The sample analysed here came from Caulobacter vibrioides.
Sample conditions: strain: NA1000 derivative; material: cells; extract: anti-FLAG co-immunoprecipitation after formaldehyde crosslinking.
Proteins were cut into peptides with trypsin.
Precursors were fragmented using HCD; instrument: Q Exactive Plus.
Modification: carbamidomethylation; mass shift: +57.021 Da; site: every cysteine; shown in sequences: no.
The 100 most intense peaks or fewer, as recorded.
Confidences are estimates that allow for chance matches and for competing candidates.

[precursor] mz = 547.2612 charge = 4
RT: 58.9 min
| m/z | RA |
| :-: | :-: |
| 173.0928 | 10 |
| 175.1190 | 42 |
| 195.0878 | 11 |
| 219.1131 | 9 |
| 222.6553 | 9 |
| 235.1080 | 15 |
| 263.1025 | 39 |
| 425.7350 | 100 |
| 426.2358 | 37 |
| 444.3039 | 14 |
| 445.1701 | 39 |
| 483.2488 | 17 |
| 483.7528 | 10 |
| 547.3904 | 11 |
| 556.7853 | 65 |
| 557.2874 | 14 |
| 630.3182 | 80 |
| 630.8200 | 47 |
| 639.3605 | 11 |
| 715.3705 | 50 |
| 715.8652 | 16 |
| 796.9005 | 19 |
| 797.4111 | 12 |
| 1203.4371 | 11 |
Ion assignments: y(1) at 175.1190; y(3) at 444.3039; y(3)++ at 222.6553; y(7)++ at 425.7350; y(8)++ at 483.2488; y(9)++ at 556.7853; y(10)++ at 630.3182; y(12)++ at 715.3705; y(13)++ at 796.9005; y(5)-NH3 at 639.3605; b(4)-H2O at 445.1701; a(2) at 173.0928; int(GH) at 195.0878; int(AF) at 219.1131; int(FD-CO) at 235.1080; int(FD) at 263.1025; y(7)++ M+1 at 426.2358; y(8)++ M+1 at 483.7528; y(9)++ M+1 at 557.2874; y(10)++ M+1 at 630.8200
Peptide: EAFDMYGIFFDGHPDLRR [0.90]
Modifications: none
Theoretical neutral mass: 2185.0051 Da
Error: +4.8 ppm
Backbone bonds with an ion: 8 of 17
Species: Caulobacter vibrioides